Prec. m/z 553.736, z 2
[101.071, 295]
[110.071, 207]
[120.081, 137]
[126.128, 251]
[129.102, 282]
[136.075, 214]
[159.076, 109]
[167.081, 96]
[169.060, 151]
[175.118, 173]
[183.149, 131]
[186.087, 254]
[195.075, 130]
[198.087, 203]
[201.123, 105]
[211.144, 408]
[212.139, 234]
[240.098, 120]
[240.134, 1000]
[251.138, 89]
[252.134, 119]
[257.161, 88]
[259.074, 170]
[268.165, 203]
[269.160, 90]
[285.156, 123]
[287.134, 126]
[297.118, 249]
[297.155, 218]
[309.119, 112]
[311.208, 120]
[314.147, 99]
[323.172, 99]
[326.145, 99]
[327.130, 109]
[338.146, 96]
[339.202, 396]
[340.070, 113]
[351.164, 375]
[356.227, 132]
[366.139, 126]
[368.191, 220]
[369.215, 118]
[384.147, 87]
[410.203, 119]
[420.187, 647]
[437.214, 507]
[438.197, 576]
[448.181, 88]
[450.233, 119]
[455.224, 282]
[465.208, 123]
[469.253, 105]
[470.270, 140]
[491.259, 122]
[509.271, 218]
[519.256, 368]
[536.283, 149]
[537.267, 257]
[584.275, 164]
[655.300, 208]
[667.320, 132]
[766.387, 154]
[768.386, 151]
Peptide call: EM[Oxidation]VM[Oxidation]DFFR
Estimated confidence: high, 90%
Modified residues: oxidation on M2 and oxidation on M4; Elemental formula: C48H71N11O15S2; Theoretical neutral mass: 1105.4573 Da; Intensity explained: 8%; Bonds covered: 3 of 7; Neutral mass: 1105.457 Da; Stretches of unproven order: E1-M4
Annotation: imm(F) 120.08, y1 175.12, b2-H2O 259.07, y3 469.25, y4 584.28, y5-CH4SO 667.32, y6-CH4SO 766.39

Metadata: For digestion, trypsin was used. Acquired on Q Exactive HF with HCD.